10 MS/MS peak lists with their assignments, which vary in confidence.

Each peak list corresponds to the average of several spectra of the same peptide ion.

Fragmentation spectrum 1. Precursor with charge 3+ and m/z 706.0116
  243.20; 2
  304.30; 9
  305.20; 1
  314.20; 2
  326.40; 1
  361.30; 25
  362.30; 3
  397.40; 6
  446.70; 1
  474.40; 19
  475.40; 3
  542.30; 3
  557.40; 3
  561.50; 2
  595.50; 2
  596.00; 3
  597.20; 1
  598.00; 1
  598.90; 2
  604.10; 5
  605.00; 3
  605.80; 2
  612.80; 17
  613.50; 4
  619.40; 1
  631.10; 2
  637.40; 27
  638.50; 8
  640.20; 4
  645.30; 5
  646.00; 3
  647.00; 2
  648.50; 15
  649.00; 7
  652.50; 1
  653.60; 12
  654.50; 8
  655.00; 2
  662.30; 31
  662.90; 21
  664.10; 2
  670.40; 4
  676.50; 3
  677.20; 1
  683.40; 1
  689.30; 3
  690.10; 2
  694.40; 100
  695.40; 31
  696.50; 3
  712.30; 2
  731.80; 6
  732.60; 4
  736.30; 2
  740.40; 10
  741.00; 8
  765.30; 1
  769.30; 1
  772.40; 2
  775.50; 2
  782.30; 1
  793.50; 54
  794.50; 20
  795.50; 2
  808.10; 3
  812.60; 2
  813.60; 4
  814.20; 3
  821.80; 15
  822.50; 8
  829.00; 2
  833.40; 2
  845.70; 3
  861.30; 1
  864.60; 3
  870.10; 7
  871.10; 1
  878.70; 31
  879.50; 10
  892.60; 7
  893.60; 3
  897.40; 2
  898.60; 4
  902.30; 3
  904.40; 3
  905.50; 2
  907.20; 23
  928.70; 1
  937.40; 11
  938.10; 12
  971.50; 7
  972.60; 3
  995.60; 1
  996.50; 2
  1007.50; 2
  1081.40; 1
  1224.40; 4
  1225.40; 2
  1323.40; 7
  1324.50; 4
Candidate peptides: {"IEALDKYACNCVVGYIGER": "99%"}
Cleavages seen: 14 of 18; Species: Homo sapiens; Order not shown by the fragments: I1-E2, A3-L4, A8-N10
Fragment matches: 304.30 y2, 361.30 y3, 362.30 y3 isotope, 397.40 y7 2+, 474.40 y4, 475.40 y4 isotope, 542.30 b5, 612.80 b11 2+, 637.40 y5, 638.50 y5 isotope, 653.60 b12-H2O 2+, 662.30 b12 2+, 670.40 b6, 676.50 y6-H2O, 694.40 y6, 695.40 y6 isotope, 740.40 b14 2+, 793.50 y7, 794.50 y7 isotope, 821.80 b15 2+, 833.40 b7, 845.70 y15 2+, 878.70 b16 2+, 892.60 y8, 893.60 y8 isotope, 907.20 b17 2+, 937.40 y17 2+, 971.50 b18 2+, 995.60 y9

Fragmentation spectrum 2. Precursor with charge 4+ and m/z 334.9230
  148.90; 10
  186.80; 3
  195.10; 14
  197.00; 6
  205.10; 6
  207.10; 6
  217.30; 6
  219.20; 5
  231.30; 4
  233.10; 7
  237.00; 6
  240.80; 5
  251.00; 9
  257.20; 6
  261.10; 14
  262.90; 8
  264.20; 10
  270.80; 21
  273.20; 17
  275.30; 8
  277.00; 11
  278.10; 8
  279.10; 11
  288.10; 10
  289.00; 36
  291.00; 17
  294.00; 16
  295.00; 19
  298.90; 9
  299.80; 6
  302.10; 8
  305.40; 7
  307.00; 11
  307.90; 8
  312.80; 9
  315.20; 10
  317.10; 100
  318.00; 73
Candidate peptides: {"SKDGTGSDDKKAK": "75%"}
Fragment matches: 317.10 b7 2+

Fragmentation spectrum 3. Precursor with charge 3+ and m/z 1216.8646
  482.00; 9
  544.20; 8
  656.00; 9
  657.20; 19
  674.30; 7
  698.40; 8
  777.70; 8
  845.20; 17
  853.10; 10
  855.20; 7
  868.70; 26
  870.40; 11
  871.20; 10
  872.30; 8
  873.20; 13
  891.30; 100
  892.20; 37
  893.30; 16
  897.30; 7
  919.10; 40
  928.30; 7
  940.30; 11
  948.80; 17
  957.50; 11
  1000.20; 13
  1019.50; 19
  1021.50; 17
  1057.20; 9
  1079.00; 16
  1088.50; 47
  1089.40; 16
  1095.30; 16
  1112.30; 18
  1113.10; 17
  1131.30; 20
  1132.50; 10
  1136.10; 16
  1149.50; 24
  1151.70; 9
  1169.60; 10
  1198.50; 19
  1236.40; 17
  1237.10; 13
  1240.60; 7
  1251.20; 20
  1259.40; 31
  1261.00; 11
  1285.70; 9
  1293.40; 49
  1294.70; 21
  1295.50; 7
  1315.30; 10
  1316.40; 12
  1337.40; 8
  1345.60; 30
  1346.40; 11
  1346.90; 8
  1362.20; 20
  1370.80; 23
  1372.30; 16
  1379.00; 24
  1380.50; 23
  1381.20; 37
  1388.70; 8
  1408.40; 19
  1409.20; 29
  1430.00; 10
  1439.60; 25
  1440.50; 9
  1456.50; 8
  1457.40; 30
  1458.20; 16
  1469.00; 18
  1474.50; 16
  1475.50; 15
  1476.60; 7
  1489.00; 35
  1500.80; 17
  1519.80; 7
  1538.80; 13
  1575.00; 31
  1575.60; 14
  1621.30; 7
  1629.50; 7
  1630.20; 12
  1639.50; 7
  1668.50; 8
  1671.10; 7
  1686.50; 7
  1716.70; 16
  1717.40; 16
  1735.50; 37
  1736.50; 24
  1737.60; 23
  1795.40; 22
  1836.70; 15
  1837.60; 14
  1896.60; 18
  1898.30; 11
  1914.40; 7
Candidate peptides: {"QDQEGDTDAGLKESPLQTPTEDGSEEPGSETSDAK": "99%"}
Cleavages seen: 15 of 34; Species: Homo sapiens; Order not shown by the fragments: Q1-Q3, G5-D6, T7-D8, L11-S14, P15-Q17, P19-E21, P27-K35
Fragment matches: 868.70 y17 2+, 873.20 y9-H2O, 891.30 y9, 892.20 y9 isotope, 897.30 y26 3+, 919.10 y18 2+, 957.50 b18 2+, 1000.20 b10-NH3, 1131.30 y22 2+ or y11-H2O, 1149.50 y11, 1169.60 b22-H2O 2+, 1236.40 y12, 1240.60 b12-H2O, 1293.40 y13, 1315.30 b25 2+, 1316.40 y25 2+, 1380.50 y27 2+, 1408.40 y14, 1456.50 b28 2+ or b14-H2O, 1474.50 b14, 1475.50 b14 isotope, 1489.00 y29 2+, 1575.00 y31 2+, 1639.50 y32 2+, 1735.50 y17, 1736.50 y17 isotope, 1836.70 y18, 1837.60 y18 isotope

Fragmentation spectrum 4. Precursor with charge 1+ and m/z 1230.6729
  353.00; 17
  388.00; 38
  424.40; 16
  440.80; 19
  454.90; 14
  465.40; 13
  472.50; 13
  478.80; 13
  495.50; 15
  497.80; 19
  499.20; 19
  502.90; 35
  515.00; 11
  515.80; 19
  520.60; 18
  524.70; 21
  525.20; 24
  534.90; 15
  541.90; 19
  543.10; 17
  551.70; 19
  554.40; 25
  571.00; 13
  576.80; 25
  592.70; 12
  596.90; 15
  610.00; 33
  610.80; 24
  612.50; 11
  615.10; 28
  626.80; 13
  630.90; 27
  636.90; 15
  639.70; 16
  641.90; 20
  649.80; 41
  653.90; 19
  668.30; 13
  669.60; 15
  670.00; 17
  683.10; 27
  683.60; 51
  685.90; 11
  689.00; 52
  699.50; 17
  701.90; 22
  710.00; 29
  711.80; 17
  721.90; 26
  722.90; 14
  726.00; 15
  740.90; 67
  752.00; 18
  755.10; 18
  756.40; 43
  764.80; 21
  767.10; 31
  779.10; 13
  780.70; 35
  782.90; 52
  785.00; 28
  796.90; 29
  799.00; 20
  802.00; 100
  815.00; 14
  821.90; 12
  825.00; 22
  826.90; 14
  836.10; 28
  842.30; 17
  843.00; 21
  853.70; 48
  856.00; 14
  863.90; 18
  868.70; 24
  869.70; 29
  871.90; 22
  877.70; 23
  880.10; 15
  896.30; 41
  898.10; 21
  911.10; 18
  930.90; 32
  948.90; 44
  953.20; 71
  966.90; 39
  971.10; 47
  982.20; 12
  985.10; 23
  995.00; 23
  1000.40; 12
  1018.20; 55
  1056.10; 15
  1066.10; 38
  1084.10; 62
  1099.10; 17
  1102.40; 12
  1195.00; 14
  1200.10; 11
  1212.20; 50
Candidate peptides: {"LVSELWDAGIK": "99%"}
Cleavages seen: 7 of 10; Species: Homo sapiens; Order not shown by the fragments: L1-V2, S3-E4, A8-G9
Fragment matches: 388.00 y4, 502.90 y5, 541.90 b5, 689.00 y6, 710.00 b6-H2O, 802.00 y7, 825.00 b7-H2O, 843.00 b7, 953.20 b9-H2O, 971.10 b9, 1018.20 y9, 1066.10 b10-H2O, 1084.10 b10

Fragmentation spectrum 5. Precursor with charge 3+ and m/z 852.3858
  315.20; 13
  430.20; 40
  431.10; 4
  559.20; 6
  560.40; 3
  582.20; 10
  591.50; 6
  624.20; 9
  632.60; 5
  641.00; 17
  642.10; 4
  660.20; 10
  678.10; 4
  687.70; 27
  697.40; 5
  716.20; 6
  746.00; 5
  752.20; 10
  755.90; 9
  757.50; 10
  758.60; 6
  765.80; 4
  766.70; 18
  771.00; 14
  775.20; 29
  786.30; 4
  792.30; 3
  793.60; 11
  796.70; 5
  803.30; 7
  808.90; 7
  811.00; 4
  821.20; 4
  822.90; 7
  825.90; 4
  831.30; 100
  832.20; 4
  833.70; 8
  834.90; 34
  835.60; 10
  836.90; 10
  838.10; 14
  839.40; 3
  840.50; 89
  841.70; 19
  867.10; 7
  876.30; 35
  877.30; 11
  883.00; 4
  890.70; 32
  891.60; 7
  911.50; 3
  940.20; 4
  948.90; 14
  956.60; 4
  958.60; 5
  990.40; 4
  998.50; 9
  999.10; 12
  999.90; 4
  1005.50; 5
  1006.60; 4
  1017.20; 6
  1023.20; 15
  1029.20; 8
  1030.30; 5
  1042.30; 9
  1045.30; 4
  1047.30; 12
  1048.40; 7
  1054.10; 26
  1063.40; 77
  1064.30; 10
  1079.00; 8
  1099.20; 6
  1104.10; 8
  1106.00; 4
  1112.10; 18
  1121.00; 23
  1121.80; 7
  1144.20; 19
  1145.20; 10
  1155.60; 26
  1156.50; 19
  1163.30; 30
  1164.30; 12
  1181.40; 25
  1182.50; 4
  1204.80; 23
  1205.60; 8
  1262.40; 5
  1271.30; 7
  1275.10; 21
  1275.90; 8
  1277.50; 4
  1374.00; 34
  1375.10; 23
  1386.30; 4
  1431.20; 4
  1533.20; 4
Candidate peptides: {"LLNNWDVCADMVGTFTDTEDPAK": "99%"}
Cleavages seen: 11 of 22; Species: Homo sapiens; Order not shown by the fragments: L1-D10, M11-V12, P21-A22
Fragment matches: 315.20 y3, 430.20 y4, 431.10 y4 isotope, 559.20 y5, 582.20 y11-H2O 2+, 624.20 b5-NH3, 641.00 y12 2+ or b5, 660.20 y6, 687.70 b12 2+, 716.20 b13 2+, 766.70 b14 2+, 775.20 y7, 831.30 b15-H2O 2+, 840.50 b15 2+, 876.30 y8, 877.30 y8 isotope, 890.70 b16 2+, 948.90 y18-H2O 2+ or b17 2+, 999.10 b18 2+, 1023.20 y9, 1063.40 b19 2+, 1112.10 b20-H2O 2+, 1121.00 b20 2+, 1144.20 b10, 1145.20 b10 isotope, 1181.40 y11, 1182.50 y11 isotope, 1204.80 b22 2+

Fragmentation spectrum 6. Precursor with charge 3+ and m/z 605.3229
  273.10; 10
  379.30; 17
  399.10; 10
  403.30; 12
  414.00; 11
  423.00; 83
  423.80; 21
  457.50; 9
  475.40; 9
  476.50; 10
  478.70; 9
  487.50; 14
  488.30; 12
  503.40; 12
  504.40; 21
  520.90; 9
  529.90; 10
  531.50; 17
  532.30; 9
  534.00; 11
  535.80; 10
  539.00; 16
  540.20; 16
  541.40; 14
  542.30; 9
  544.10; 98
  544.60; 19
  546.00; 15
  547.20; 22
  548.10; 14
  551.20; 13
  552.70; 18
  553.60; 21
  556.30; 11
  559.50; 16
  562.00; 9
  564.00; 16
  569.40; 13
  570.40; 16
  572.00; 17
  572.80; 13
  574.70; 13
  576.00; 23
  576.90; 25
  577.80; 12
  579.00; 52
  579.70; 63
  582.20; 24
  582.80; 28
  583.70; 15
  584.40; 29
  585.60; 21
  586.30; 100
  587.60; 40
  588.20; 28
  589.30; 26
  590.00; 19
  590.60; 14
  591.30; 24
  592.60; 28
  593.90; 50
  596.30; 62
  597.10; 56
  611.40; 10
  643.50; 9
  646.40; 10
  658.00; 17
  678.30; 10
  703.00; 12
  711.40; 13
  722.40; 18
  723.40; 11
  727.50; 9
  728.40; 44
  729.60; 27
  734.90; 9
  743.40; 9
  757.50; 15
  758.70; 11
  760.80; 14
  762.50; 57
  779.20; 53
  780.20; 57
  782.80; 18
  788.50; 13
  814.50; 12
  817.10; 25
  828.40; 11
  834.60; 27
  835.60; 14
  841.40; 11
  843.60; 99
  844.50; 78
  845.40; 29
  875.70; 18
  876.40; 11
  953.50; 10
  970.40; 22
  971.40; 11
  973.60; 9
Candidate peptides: {"KEIEIDIEPTDKVER": "99%"}
Cleavages seen: 9 of 14; Species: Homo sapiens; Order not shown by the fragments: I5-D6, P9-T10, D11-K12, V13-R15
Fragment matches: 403.30 y3, 423.00 y7 2+, 487.50 y8 2+, 544.10 y9 2+, 646.40 y5, 658.00 y11 2+, 722.40 y12 2+, 728.40 b6, 729.60 b6 isotope, 779.20 y13 2+, 841.40 b7, 843.60 y14 2+, 970.40 b8, 971.40 b8 isotope, 973.60 y8

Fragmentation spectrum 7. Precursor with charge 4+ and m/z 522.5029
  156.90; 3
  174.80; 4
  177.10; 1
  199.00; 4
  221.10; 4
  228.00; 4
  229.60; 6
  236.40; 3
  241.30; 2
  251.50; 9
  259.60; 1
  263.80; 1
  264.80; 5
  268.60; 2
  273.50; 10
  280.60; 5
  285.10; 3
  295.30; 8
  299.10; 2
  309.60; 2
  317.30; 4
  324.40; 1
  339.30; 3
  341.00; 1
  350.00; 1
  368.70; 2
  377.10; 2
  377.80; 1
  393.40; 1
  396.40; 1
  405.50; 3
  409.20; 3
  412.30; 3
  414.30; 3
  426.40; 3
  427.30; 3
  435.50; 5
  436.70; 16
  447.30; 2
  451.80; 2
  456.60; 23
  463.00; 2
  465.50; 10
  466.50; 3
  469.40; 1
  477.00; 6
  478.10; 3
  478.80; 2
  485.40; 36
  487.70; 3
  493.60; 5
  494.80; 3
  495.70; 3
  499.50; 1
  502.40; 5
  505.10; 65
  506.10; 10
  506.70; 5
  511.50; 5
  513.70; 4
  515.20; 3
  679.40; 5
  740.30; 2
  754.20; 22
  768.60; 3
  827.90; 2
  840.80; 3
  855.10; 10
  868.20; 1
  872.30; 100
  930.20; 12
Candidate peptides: {"NLREGTCPEAPTDECKPVK": "90%"}
Cleavages seen: 2 of 18; Species: Homo sapiens; Order not shown by the fragments: N1-L2, R3-P8, E9-K19
Fragment matches: 436.70 b8 2+, 485.40 a4, 930.20 y17 2+

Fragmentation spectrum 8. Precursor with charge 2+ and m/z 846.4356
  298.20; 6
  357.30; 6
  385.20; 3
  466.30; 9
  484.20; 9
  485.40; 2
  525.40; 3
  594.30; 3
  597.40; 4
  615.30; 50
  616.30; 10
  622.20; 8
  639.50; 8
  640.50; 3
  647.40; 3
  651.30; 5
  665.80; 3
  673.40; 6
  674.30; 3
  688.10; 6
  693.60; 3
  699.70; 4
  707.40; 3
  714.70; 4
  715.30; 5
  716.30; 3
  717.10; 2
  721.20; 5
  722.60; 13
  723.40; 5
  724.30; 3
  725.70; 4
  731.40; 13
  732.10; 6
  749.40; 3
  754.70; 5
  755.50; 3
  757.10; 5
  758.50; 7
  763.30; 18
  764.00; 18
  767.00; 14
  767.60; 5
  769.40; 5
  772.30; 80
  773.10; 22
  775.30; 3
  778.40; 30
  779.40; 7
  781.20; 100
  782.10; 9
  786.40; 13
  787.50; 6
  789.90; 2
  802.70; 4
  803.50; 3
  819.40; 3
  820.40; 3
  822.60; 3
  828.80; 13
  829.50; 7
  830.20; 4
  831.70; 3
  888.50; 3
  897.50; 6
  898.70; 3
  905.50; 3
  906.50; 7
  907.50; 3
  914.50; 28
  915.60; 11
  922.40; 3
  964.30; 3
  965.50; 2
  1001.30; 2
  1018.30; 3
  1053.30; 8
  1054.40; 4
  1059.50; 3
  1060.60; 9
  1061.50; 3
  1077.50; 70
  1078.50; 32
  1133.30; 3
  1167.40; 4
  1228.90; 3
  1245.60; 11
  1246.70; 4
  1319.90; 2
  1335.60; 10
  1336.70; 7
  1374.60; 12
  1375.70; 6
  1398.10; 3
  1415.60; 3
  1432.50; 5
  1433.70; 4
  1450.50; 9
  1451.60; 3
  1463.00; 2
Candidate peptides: {"LKDPANFQYPAESVL": "99%"}
Cleavages seen: 11 of 14; Species: Homo sapiens; Order not shown by the fragments: P4-A5, P10-A11, V14-L15
Fragment matches: 357.30 b3, 525.40 b5, 615.30 y6, 616.30 y6 isotope, 622.20 b6-NH3, 731.40 b13 2+, 769.40 b7-NH3, 778.40 y7, 779.40 y7 isotope, 781.20 b14 2+ or y14-H2O 2+, 786.40 b7, 787.50 b7 isotope, 789.90 y14 2+, 888.50 y8-H2O, 897.50 b8-NH3, 906.50 y8, 907.50 y8 isotope, 914.50 b8, 915.60 b8 isotope, 1053.30 y9, 1054.40 y9 isotope, 1059.50 b9-H2O, 1060.60 b9-NH3, 1061.50 b9-NH3 isotope, 1077.50 b9, 1078.50 b9 isotope, 1245.60 b11, 1246.70 b11 isotope, 1335.60 y12, 1336.70 y12 isotope, 1374.60 b12, 1375.70 b12 isotope, 1450.50 y13, 1451.60 y13 isotope

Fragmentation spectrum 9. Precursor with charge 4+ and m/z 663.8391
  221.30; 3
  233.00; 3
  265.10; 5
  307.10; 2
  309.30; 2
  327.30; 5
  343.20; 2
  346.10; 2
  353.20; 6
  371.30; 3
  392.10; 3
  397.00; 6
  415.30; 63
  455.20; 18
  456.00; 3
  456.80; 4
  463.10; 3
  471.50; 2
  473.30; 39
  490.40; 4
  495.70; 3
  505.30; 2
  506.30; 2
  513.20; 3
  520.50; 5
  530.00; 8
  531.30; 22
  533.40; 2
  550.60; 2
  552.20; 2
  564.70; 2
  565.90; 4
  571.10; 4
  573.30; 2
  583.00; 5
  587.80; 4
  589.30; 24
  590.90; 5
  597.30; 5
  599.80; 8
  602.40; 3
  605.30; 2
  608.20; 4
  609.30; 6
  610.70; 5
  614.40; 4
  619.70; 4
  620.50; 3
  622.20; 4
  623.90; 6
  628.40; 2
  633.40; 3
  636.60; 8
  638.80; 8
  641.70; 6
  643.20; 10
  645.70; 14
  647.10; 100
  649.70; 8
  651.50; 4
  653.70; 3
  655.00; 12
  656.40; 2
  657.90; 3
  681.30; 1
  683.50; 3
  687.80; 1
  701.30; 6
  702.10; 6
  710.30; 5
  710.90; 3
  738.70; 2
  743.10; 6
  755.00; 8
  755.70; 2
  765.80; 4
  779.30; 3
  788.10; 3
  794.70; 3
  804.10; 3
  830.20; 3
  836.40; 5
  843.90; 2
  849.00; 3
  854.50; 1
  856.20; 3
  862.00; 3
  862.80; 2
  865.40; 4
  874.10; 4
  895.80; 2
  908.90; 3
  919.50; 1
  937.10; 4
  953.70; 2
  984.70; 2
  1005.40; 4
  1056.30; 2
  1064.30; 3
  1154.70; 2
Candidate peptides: {"VDFLSKLPEM[+15.9949]LKMFEDRLC[+57.0215]HK": "40%", "VDFLSKLPEMLKM[+15.9949]FEDRLC[+57.0215]HK": "25%"}
These differ only in where the modification sits.
Fragment matches, assuming the first: 455.20 y10 3+, 473.30 b12 3+, 589.30 b10 2+, 645.70 b11 2+, 655.00 y15 3+

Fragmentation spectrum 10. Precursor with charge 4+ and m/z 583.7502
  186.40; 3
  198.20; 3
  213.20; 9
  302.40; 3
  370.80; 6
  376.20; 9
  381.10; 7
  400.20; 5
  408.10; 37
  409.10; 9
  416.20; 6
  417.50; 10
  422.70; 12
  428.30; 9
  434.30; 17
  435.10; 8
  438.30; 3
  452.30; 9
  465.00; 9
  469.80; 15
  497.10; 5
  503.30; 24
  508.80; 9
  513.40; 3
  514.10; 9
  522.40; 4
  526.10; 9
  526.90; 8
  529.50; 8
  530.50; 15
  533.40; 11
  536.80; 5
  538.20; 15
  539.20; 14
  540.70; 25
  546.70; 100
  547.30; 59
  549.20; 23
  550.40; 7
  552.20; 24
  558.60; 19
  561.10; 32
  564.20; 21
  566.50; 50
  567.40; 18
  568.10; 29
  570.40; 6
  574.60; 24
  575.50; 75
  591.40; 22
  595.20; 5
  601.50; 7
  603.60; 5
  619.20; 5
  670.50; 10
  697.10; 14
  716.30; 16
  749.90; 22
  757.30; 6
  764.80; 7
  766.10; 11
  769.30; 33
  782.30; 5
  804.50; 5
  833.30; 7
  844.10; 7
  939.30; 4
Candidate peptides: {"ADGESCSASMM[+15.9949]YQEGKFRYR": "80%", "ADGESCSASM[+15.9949]MYQEGKFRYR": "5%"}
These differ only in where the modification sits.
Species: Homo sapiens
Fragment matches, assuming the first: 538.20 y12 3+, 697.10 y17 3+ or y10 2+, 716.30 y18 3+, 769.30 y5, 782.30 b15 2+, 939.30 b10

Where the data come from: The sample originates from Homo sapiens. Fragmentation was done with CID. MS2 resolution: low (0.5 m/z tolerance).